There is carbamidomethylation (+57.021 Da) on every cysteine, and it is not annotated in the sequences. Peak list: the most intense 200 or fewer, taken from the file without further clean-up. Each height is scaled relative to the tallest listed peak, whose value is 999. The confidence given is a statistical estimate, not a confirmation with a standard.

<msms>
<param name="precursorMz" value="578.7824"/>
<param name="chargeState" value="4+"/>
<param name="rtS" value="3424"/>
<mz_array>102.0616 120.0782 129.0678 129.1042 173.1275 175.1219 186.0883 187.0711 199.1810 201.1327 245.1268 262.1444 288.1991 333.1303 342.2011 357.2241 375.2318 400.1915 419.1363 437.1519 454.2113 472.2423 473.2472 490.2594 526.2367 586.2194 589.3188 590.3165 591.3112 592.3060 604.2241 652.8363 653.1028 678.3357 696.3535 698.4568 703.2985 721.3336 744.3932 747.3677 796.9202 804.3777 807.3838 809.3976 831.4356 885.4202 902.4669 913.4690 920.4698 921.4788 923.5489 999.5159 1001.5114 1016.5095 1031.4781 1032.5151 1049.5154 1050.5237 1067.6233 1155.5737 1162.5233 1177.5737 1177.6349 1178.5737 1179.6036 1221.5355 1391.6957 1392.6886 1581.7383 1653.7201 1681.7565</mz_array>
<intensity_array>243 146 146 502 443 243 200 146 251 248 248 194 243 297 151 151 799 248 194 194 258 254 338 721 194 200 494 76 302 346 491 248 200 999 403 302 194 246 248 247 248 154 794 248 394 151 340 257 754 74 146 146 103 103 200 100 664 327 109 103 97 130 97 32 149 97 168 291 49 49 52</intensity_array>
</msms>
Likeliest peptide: GQMM(+15.99)GTVTVDVKEIESTDLSR (toss-up, 50%); alternatively GQM(+15.99)MGTVTVDVKEIESTDLSR (toss-up, 45%)
The peaks do not settle the modification site.
Measured neutral mass: 2311.100 Da
Annotation, taking the likeliest candidate:
y1	175.1219
y3	375.2318
y4	490.2594
y5	591.3112
y6	678.3357
y7	807.3838
y8	920.4698
y9	1049.5154
y12	1391.6957
y12^2	696.3535
b2	186.0883
y2-17	245.1268
y3-18	357.2241
y4-18	472.2423
y8-18	902.4669
b6-18	604.2241
b7-18	703.2985
internal MM(+15.99)GT	437.1519
y8 iso1	921.4788
y9 iso1	1050.5237

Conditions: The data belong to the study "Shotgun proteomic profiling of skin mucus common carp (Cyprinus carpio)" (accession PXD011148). Source species: Cyprinus carpio. Mucus solubilized in urea/thiourea/CHAPS lysis buffer, sonicated; 1D SDS-PAGE, silver staining, in-gel trypsin digestion; nano-LC on a 25 cm PepMap C18 column, TripleTOF 5600+ with IDA library runs and SWATH quantification. Recorded for this sample: material: skin mucus; treatment: non-exposed control; group: non-exposed control. Protein digestion was performed with trypsin. For these measurements the instrument was TripleTOF 5600.